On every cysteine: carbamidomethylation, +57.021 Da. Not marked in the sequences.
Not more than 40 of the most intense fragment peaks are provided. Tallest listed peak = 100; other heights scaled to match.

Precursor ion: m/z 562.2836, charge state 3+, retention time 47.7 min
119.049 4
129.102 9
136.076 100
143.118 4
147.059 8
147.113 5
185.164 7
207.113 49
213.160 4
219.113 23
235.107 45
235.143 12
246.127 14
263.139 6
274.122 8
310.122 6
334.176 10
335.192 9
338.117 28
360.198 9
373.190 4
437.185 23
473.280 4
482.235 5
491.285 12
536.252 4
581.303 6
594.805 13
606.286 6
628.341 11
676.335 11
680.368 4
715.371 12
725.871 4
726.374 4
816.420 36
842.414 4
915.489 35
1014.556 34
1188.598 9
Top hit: [Carbamyl]-YAVYMVVTSHGVSTK, 99%
Modifications: carbamylation on the N-terminus
Calculated monoisotopic mass: 1683.8290 Da
Backbone bonds with an ion: 8 of 14
Neutral mass: 1683.829 Da
Ions assigned:
129.102: y1-H2O
136.076: imm(Y)
147.113: y1
235.143: internal VY-CO
263.139: internal VY
334.176: internal AVY
335.192: y3
491.285: y5
628.341: y6
715.371: y7
816.420: y8
915.489: y9
1014.556: y10

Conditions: This sample is of Homo sapiens origin. The sample: material: extracellular vesicles from monocyte-derived macrophages. Digested with trypsin. Fragmentation mode: HCD.